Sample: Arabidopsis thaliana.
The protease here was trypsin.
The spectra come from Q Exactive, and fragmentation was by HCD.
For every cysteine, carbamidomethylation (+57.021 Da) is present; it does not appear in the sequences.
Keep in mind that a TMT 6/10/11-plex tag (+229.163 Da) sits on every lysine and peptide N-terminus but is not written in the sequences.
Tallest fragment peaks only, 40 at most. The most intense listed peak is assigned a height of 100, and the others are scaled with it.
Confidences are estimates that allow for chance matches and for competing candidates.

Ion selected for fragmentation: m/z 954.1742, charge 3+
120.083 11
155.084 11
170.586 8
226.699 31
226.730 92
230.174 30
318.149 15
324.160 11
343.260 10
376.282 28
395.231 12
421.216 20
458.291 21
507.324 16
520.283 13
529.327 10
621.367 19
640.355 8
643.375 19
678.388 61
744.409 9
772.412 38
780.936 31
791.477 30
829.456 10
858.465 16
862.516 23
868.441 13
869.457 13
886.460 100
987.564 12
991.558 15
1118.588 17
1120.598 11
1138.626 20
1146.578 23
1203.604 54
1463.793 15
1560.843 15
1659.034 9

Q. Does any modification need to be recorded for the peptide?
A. Modifications to report: none.

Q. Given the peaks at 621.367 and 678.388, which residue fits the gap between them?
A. The separation is 57.021, consistent with glycine (G) at residue mass 57.021.

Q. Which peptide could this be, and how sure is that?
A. LDANENPYGPPPEVFEALGNMK
P(correct): 99%
Not ruled out: none close

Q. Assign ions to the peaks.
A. 120.083 is immonium F | 155.084 is internal GP | 230.174 is intact tag | 318.149 is internal PYG | 324.160 is internal PPE | 343.260 is b1 | 376.282 is y1 | 421.216 is internal PPPE | 458.291 is b2 | 507.324 is y2 | 520.283 is internal PPPEV | 529.327 is b3 | 621.367 is y3 | 643.375 is b4 | 678.388 is y4 | 744.409 is a5 | 772.412 is b5 | 780.936 is y12(2+) | 791.477 is y5 | 829.456 is y13(2+) | 858.465 is a6 | 862.516 is y6 | 868.441 is b6-18 | 869.457 is b6-18 M+1 | 886.460 is b6 | 991.558 is y7 | 1118.588 is a8 | 1138.626 is y8 | 1146.578 is b8 | 1203.604 is b9 | 1463.793 is y11 | 1560.843 is y12